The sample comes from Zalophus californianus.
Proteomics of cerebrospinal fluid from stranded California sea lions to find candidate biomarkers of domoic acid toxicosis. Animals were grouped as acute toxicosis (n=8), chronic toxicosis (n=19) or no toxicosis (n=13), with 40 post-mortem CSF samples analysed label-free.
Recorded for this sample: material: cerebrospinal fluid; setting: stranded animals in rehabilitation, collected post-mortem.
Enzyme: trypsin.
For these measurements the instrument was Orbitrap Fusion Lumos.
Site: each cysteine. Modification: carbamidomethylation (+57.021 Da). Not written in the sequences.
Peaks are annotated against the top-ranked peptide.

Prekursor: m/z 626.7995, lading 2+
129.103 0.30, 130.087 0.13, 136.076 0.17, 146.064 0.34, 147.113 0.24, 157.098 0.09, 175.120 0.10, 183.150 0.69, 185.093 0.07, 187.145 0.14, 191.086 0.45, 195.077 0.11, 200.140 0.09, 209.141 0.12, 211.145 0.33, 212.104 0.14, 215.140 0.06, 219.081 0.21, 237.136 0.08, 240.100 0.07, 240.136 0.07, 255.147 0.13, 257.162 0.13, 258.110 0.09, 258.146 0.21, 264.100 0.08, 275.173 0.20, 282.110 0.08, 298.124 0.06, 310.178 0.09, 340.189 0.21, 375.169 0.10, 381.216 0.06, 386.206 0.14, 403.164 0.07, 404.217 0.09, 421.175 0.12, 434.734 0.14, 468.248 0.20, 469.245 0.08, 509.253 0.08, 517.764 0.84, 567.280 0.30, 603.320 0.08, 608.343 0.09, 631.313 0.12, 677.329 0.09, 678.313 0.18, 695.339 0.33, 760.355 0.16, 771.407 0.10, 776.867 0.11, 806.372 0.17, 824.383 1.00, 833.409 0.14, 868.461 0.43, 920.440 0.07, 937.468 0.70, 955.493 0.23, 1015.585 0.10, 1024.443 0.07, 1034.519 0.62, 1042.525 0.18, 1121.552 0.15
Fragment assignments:
- y(1), 147.113
- y(2), 275.173
- y(3), 404.217
- y(4), 567.280
- y(5), 695.339
- y(6), 824.383
- y(7), 937.468
- y(8), 1034.519
- y(8) 2+, 517.764
- y(9), 1121.552
- b(2), 219.081
- y(1)-H2O, 129.103
- y(1)-NH3, 130.087
- y(2)-H2O, 257.162
- y(2)-NH3, 258.146
- y(3)-H2O, 386.206
- y(5)-H2O, 677.329
- y(5)-NH3, 678.313
- y(6)-H2O, 806.372
- y(7)-NH3, 920.440
- y(8)-NH3 2+, 509.253
- b(3)-H2O, 298.124
- a(2), 191.086
- internal SP-CO, 157.098
- internal PL-CO, 183.150
- internal SP, 185.093
- internal PL, 211.145
- internal EQ-H2O, 240.100
- internal EQ, 258.110
- internal PLE, 340.189
- internal EQY-H2O, 403.164
- internal EQY, 421.175
- internal PLEQ, 468.248
- internal PLEQY, 631.313
- internal PLEQYE, 760.355
- imm(Y), 136.076
Interpretation: MSPLEQYEQK
Certainty: confident
PTMs: none; Elemental formula: C54H85N13O19S; Theoretical neutral mass: 1251.5805 Da; Precursor mass error: +3.1 ppm; Explained intensity: 72%; Cleavages seen: 9 of 9; Protein: Amyloid beta precursor like protein 1 (APLP1, A0A6J2EXH3); Protein's organism: Zalophus californianus; Observed mass: 1251.584 Da; Order not fixed by the main ion series: none
Looks chimeric with: NPSSPYNLAYK (2+, m/z 627.31): b(2) 212.104, y(2) 310.178, y(3) 381.216, y(5) 608.343, y(6) 771.407, y(7) 868.461, y(8) 955.493, y(9) 1042.525